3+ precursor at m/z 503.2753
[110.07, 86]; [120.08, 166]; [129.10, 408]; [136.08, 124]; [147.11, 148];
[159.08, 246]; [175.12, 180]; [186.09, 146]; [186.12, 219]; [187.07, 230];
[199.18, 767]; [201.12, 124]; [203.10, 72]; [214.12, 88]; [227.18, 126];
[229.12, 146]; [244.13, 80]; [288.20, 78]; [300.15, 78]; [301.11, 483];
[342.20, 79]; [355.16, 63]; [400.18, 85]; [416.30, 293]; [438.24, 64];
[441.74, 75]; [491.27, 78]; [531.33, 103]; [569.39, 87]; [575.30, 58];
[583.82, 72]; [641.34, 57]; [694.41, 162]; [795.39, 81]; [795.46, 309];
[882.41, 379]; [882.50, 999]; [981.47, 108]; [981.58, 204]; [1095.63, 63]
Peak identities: {"136.08": "imm. Y", "175.12": "y1", "199.18": "a2", "227.18": "b2", "288.20": "y2", "300.15": "internal-LDA", "301.11": "internal-DAN", "342.20": "b3", "400.18": "internal-DANV", "416.30": "y3", "441.74": "y7²⁺", "491.27": "y8²⁺", "575.30": "y10-NH3²⁺"}
Proposed sequence: LLDANVSTYDKIR
Match confidence: 99%
Modifications: none
Formula: C66H110N18O22
Precursor mass error: -0.1 ppm
Share of listed intensity explained: 34%
Bonds covered: 7 of 12
Protein: Syntaxin-binding protein 1 (STXBP1, P61764)
Position in protein: 394-406
Protein's organism: Homo sapiens
Precursor neutral mass: 1506.804 Da

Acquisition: Biological source: Homo sapiens. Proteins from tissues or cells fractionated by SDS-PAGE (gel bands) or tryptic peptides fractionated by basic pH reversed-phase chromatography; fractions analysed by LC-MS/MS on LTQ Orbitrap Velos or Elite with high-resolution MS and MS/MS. Sample details: clinical group: histologically normal; time: adult; material: frontal cortex; extract: basic reversed-phase peptide fractionation; method: basic reversed-phase fractionation, LTQ Orbitrap Elite; fraction: 16. Precursor fragmentation: HCD.